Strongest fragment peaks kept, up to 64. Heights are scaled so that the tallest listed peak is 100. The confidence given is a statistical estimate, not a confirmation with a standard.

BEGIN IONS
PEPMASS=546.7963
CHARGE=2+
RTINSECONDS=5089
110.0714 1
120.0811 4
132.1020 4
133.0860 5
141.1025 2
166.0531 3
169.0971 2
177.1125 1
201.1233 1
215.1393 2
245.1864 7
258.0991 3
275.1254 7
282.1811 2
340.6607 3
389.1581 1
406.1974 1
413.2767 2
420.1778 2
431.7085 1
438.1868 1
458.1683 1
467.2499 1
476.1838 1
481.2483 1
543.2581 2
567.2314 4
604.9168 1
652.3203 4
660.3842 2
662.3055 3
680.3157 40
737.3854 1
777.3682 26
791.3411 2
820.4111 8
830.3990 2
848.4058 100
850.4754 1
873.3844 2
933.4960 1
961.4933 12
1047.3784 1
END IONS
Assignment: HHYELPAIL - very high, 99%
Modified residues: none
Monoisotopic mass: 1091.5764 Da
Matched intensity: 87%
Backbone bonds with an ion: 7 of 8
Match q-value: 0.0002
Protein: Membralin (TMEM259, Q4ZIN3)
Position in protein: 447-455
Taxon: Homo sapiens
Precursor neutral mass: 1091.578 Da
Order not fixed by the main ion series: none
Fragment assignments: 848.4058 b7 | 680.3157 b5 | 777.3682 b6 | 961.4933 b8 | 820.4111 a7 | 245.1864 y2 | 275.1254 b2 | 567.2314 b4 | 652.3203 a5 | 132.1020 y1 | 340.6607 b5++ | 662.3055 b5-H2O | 413.2767 y4 | 169.0971 int. PA | 282.1811 int. LPA | 420.1778 b3-H2O | 830.3990 b7-H2O | 543.2581 int. HYEL | 141.1025 int. PA-CO | 933.4960 a8 | 481.2483 b8++ | 110.0714 H immonium | 438.1868 b3 | 406.1974 int. YEL

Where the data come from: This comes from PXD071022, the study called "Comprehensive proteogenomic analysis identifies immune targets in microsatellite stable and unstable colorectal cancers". The sample originates from Homo sapiens. Experimental condition: material: primary tumor tissue (colon); clinical group: colorectal adenocarcinoma; extract: HLA class I peptides (W6/32 immunoprecipitation). Undigested sample; no protease applied. Note that the instrument was Orbitrap Ascend.